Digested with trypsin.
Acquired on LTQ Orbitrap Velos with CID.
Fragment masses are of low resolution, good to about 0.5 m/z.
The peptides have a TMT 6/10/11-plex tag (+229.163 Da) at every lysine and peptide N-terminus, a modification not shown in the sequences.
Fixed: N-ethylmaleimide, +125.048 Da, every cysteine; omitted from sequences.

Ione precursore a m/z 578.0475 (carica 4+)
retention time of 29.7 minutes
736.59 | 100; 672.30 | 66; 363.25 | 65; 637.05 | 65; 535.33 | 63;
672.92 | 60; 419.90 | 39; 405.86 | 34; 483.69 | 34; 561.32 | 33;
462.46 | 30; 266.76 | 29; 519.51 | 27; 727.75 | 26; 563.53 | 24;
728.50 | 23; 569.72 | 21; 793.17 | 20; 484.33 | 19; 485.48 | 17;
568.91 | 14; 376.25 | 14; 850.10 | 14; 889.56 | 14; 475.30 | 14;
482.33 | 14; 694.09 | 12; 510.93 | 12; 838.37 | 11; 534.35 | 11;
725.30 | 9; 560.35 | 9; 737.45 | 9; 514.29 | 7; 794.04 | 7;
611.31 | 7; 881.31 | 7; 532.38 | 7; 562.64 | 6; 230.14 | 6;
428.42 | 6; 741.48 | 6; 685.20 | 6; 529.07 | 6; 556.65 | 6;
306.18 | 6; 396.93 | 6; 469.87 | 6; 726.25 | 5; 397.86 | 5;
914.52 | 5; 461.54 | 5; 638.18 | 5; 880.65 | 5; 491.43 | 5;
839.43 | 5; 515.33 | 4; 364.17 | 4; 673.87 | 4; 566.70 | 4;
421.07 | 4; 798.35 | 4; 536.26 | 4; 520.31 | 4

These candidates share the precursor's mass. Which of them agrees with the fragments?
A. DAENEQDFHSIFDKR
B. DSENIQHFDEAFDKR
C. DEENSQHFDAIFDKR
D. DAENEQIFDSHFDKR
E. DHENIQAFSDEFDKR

It's E: DHENIQAFSDEFDKR. b and y ions that find a matching peak: 6 for A, 7 for B, 7 for C, 5 for D and 27 for E.

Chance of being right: 0.99
Assigned peaks:
266.76,y2++
306.18,b3++
363.25,b4++
376.25,y7+++
419.90,b5++
462.46,y5++
482.33,b2
483.69,b6++
519.51,b7++
532.38,y2
563.53,y7++
611.31,b3
637.05,y8++
672.30,y9++
694.09,b10++
725.30,b4
726.25,b4 13C
736.59,y10++
793.17,y11++
838.37,b5
839.43,b5 13C
850.10,y12++
889.56,b13++
914.52,y13++